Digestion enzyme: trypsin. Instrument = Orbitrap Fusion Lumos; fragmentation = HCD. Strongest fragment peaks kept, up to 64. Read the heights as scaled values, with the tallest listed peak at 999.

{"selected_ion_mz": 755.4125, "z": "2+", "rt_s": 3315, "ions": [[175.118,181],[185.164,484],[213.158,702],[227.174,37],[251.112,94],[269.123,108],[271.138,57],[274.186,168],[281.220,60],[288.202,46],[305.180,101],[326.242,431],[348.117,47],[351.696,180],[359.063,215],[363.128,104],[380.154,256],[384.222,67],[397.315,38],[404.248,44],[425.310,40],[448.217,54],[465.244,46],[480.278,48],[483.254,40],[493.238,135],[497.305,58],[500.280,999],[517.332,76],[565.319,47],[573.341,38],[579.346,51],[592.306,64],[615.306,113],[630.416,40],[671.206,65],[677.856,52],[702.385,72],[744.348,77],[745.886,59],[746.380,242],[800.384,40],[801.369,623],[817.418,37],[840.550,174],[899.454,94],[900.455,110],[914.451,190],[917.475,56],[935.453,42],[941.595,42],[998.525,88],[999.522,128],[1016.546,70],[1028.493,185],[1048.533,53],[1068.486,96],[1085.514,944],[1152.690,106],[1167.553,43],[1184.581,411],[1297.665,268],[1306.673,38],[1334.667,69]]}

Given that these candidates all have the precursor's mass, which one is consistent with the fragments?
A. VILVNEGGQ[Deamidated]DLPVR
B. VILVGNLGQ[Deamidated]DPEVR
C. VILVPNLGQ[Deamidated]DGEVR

Option B, VILVGNLGQ[Deamidated]DPEVR. Matched b and y fragment ions: 8 for A, 14 for B and 8 for C.

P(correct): 0.99
Peak labels:
175.118: y1
185.164: a2
213.158: b2
227.174: internal-IL
271.138: internal-VGN
274.186: y2
326.242: b3
384.222: internal-LVGN
397.315: a4
425.310: b4
483.254: y4-NH3
500.280: y4
579.346: b6-NH3
615.306: y5
744.348: y6
801.369: y7
914.451: y8
1028.493: y9
1068.486: y10-NH3
1085.514: y10
1167.553: y11-NH3
1184.581: y11
1297.665: y12